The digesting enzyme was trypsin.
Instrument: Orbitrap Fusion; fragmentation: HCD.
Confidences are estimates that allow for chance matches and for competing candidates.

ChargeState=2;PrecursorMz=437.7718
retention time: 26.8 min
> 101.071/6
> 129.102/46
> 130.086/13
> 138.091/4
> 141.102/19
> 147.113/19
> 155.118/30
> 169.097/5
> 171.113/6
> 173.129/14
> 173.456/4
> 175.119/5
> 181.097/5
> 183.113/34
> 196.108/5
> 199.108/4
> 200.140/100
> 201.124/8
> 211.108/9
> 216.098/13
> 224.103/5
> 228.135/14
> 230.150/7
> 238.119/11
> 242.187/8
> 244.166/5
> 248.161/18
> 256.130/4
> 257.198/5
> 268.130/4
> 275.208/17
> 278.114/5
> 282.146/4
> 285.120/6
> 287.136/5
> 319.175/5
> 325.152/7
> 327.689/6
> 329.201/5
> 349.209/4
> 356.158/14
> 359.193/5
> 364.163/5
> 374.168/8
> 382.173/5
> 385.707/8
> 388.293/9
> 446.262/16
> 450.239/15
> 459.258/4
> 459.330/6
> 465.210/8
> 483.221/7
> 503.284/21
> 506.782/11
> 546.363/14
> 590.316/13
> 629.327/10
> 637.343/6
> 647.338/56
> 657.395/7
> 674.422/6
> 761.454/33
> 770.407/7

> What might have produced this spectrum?
ISQSALKK
Confidence: high
Close rivals: none close

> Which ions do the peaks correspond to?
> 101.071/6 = Imm-Q
> 129.102/46 = y(1)-H2O
> 130.086/13 = y(1)-NH3
> 138.091/4 = unassigned
> 141.102/19 = unassigned
> 147.113/19 = y(1)
> 155.118/30 = unassigned
> 169.097/5 = unassigned
> 171.113/6 = unassigned
> 173.129/14 = a(2)
> 173.456/4 = unassigned
> 175.119/5 = unassigned
> 181.097/5 = unassigned
> 183.113/34 = b(2)-H2O
> 196.108/5 = unassigned
> 199.108/4 = unassigned
> 200.140/100 = unassigned
> 201.124/8 = b(2)
> 211.108/9 = unassigned
> 216.098/13 = unassigned
> 224.103/5 = unassigned
> 228.135/14 = unassigned
> 230.150/7 = unassigned
> 238.119/11 = unassigned
> 242.187/8 = unassigned
> 244.166/5 = unassigned
> 248.161/18 = unassigned
> 256.130/4 = unassigned
> 257.198/5 = y(2)-H2O
> 268.130/4 = unassigned
> 275.208/17 = y(2)
> 278.114/5 = unassigned
> 282.146/4 = unassigned
> 285.120/6 = unassigned
> 287.136/5 = int(QSA)
> 319.175/5 = unassigned
> 325.152/7 = unassigned
> 327.689/6 = unassigned
> 329.201/5 = y(6)-NH3²⁺
> 349.209/4 = unassigned
> 356.158/14 = unassigned
> 359.193/5 = unassigned
> 364.163/5 = unassigned
> 374.168/8 = int(SQSA)
> 382.173/5 = unassigned
> 385.707/8 = unassigned
> 388.293/9 = y(3)
> 446.262/16 = unassigned
> 450.239/15 = unassigned
> 459.258/4 = unassigned
> 459.330/6 = y(4)
> 465.210/8 = unassigned
> 483.221/7 = unassigned
> 503.284/21 = unassigned
> 506.782/11 = unassigned
> 546.363/14 = y(5)
> 590.316/13 = unassigned
> 629.327/10 = unassigned
> 637.343/6 = unassigned
> 647.338/56 = unassigned
> 657.395/7 = y(6)-NH3
> 674.422/6 = y(6)
> 761.454/33 = y(7)
> 770.407/7 = unassigned
Apparently also in the isolation window: NLGSGPTTK, 2+, precursor 437.74. Ions: b(2) = 228.135; y(2) = 248.161; y(3) = 349.209; y(4) = 446.262; y(5) = 503.284; y(6) = 590.316; y(7) = 647.338